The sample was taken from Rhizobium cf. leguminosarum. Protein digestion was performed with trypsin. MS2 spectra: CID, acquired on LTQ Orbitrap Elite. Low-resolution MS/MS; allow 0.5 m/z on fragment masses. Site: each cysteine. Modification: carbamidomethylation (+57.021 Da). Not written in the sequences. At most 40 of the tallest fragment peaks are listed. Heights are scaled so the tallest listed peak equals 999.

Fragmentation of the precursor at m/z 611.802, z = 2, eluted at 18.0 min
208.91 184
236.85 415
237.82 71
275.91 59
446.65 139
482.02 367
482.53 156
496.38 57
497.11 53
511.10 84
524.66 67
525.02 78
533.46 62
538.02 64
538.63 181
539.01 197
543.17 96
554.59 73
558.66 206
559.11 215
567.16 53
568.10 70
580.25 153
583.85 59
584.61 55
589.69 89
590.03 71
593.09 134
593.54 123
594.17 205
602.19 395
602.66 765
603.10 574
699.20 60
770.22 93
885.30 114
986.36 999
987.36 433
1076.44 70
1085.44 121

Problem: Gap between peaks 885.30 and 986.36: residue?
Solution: Subtraction gives 101.06, which matches the residue mass of threonine (T) (101.05).

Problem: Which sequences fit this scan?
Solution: HVTDACHAALK
Conf.: secure

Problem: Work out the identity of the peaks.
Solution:
986.36  y(9)
602.66  precursor-H2O²⁺
987.36  y(9) isotope
236.85  b(2)
482.02  b(9)²⁺
208.91  a(2)
538.63  b(10)²⁺
446.65  b(8)²⁺
1085.44  y(10)
885.30  y(8)
543.17  y(10)²⁺
770.22  y(7)
1076.44  b(10)
699.20  y(6)

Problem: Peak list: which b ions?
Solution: b2, b8, b9 and b10.

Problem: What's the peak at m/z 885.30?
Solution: Peak m/z 885.30 -> y(8): the last 8 residues (DACHAALK), charge 1+.